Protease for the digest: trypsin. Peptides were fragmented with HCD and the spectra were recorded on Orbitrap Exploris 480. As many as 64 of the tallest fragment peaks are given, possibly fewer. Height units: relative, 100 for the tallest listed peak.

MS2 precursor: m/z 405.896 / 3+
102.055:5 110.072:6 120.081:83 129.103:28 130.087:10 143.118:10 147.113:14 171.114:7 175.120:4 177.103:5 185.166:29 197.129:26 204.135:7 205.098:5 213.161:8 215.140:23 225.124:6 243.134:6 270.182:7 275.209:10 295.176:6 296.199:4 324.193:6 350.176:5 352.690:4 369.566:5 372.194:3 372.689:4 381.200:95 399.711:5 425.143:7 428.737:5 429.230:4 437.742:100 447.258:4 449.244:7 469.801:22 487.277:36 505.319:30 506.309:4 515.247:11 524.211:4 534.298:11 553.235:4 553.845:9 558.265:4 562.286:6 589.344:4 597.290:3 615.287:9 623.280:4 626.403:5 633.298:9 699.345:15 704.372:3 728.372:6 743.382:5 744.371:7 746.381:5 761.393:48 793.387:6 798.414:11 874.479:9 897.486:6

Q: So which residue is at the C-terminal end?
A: Residue: lysine (K).

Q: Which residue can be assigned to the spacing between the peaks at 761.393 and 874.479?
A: Gap: 113.086 | Match: leucine or isoleucine (L/I) | Residue mass: 113.084

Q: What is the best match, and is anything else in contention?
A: ELVIGDRQTGK
P(correct): 99%

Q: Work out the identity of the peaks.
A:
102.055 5 a1
110.072 6 unassigned
120.081 83 unassigned
129.103 28 y1-H2O
130.087 10 y1-NH3
143.118 10 internal-IG-CO
147.113 14 y1
171.114 7 internal-IG
175.120 4 unassigned
177.103 5 unassigned
185.166 29 internal-LV-CO
197.129 26 unassigned
204.135 7 y2
205.098 5 unassigned
213.161 8 internal-LV
215.140 23 a2
225.124 6 b2-H2O
243.134 6 b2
270.182 7 internal-VIG
275.209 10 unassigned
295.176 6 y5^2+
296.199 4 unassigned
324.193 6 b3-H2O
350.176 5 unassigned
352.690 4 y6^2+
369.566 5 unassigned
372.194 3 y7-H2O^2+
372.689 4 y7-NH3^2+
381.200 95 y7^2+
399.711 5 unassigned
425.143 7 unassigned
428.737 5 y8-H2O^2+
429.230 4 y8-NH3^2+
437.742 100 y8^2+
447.258 4 unassigned
449.244 7 unassigned
469.801 22 unassigned
487.277 36 y9^2+
505.319 30 unassigned
506.309 4 unassigned
515.247 11 unassigned
524.211 4 unassigned
534.298 11 unassigned
553.235 4 unassigned
553.845 9 unassigned
558.265 4 unassigned
562.286 6 unassigned
589.344 4 y5
597.290 3 unassigned
615.287 9 unassigned
623.280 4 unassigned
626.403 5 unassigned
633.298 9 unassigned
699.345 15 unassigned
704.372 3 y6
728.372 6 unassigned
743.382 5 y7-H2O
744.371 7 y7-NH3
746.381 5 unassigned
761.393 48 y7
793.387 6 unassigned
798.414 11 unassigned
874.479 9 y8
897.486 6 unassigned